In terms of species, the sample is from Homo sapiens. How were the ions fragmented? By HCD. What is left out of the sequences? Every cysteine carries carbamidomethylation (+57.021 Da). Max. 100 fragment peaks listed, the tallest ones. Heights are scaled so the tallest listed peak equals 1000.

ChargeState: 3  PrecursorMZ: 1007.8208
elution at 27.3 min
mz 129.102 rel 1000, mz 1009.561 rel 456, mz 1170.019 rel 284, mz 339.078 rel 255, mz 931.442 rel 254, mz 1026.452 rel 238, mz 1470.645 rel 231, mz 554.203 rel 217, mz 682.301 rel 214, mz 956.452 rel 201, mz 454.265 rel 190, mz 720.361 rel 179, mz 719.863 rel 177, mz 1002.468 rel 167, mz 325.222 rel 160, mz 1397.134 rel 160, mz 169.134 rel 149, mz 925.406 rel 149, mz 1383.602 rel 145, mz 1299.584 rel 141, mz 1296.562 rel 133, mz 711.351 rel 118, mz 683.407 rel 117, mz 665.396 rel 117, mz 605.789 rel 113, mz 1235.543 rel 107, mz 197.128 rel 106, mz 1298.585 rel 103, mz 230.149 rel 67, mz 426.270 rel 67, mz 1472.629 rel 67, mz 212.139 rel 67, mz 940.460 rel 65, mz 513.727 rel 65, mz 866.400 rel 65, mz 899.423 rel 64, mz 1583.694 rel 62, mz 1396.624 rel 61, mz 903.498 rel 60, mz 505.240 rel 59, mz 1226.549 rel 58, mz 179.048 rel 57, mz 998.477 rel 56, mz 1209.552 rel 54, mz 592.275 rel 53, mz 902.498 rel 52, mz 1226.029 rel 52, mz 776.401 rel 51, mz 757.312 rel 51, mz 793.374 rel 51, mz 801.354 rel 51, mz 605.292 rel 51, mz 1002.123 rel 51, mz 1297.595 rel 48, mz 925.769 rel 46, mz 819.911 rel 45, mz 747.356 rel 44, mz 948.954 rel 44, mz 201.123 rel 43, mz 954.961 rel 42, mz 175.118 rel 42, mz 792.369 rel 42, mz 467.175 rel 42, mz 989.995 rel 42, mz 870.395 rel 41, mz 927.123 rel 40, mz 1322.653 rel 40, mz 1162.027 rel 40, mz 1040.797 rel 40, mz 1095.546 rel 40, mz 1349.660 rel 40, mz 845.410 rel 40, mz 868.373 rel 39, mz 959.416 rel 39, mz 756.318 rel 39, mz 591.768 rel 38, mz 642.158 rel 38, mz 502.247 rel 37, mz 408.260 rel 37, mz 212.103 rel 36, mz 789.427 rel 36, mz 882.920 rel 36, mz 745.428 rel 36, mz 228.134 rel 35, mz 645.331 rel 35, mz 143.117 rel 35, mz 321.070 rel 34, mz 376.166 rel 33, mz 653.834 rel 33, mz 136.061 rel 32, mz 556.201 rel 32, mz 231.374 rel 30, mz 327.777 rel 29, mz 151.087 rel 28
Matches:
#1 KTPVKEPNSENVDISSGGGVTGWKSKCC 0.99
Mods: only the fixed ones
Molecular formula: C126H205N37O45S2
Error: +2.4 ppm
Matched intensity: 52%
Protein: Ras-related protein Rab-10 (RAB10, P61026)
Position in protein: 173-200
Neutral mass: 3020.441 Da
Peak labels:
mz,ion
169.134,int. PV-CO
179.048,y1
197.128,int. PV
201.123,int. IS
212.103,int. PN
212.139,b2-H2O
230.149,b2
321.070,y2-H2O
325.222,int. PVK
339.078,y2
376.166,int. SKC
408.260,b4-H2O
426.270,b4
454.265,int. PVKE
467.175,y3
513.727,y8^2
554.203,y4
591.768,y10^2
592.275,y10^2 13C
653.834,b12-NH3^2
665.396,b6-H2O
682.301,y5
683.407,b6
711.351,b13-NH3^2
719.863,b13^2
720.361,b13^2 13C
776.401,b14^2
792.369,y15^2
819.911,b15^2
868.373,y6
899.423,y17^2
925.406,y7
940.460,b19-NH3^2
948.954,b19^2
956.452,y18^2
989.995,b20-NH3^2
1002.123,precursor-NH3^3
1026.452,y8
1170.019,y22^2
1226.029,y23-NH3^2
1296.562,y12
1298.585,y24^2
1383.602,y13
1470.645,y14